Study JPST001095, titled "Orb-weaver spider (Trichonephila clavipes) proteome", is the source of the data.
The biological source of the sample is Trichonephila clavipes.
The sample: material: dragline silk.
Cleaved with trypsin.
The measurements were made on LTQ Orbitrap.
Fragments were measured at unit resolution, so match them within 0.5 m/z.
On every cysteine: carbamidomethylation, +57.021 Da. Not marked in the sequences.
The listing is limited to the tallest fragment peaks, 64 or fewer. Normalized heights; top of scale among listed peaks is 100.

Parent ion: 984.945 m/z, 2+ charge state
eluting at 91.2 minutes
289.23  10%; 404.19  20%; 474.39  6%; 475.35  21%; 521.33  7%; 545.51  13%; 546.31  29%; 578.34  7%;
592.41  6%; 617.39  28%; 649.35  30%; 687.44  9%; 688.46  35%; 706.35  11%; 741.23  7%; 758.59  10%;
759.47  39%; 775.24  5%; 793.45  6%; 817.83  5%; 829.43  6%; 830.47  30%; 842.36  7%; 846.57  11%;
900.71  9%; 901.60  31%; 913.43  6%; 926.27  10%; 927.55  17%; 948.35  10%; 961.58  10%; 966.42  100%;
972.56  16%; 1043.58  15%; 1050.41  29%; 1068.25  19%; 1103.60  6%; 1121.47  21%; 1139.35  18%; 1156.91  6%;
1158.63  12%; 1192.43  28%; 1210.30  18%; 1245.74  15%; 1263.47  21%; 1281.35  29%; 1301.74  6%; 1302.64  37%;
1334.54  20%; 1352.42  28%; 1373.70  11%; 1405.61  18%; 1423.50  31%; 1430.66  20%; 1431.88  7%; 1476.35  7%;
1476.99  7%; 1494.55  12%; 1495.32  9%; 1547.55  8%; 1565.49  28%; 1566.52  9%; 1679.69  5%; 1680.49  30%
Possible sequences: not identified
Neutral mass: 1967.875 Da